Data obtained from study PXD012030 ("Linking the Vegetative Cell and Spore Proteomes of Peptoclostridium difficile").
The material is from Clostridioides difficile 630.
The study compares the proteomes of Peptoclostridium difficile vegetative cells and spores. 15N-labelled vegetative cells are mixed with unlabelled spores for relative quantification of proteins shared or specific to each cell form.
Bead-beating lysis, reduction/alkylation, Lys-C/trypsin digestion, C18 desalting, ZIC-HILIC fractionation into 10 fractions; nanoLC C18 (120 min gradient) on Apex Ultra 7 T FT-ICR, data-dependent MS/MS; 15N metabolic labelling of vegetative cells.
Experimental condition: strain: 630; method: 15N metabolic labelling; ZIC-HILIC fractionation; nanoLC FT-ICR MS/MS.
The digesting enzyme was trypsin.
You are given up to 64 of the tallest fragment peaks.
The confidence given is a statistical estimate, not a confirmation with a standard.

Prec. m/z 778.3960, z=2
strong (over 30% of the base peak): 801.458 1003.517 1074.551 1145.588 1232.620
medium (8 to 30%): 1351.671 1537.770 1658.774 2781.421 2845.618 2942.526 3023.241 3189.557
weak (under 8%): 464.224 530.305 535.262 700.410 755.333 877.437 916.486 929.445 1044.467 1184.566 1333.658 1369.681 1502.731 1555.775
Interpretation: SVHSAASDTGINAVAR, almost certain, 99%
Chemical formula: C63H106N22O24
Calculated monoisotopic mass: 1554.7750 Da
Share of listed intensity explained: 78%
Cleavages seen: 9 of 15
Protein's organism: Clostridioides difficile
Explained peaks:
| m/z | ion |
|---|---|
| 464.224 | b5-H2O |
| 530.305 | y5 |
| 535.262 | b6-H2O |
| 700.410 | y7 |
| 755.333 | b8 |
| 801.458 | y8 |
| 916.486 | y9 |
| 1003.517 | y10 |
| 1074.551 | y11 |
| 1145.588 | y12 |
| 1232.620 | y13 |
| 1351.671 | y14-H2O |
| 1369.681 | y14 |
| 1555.775 | p |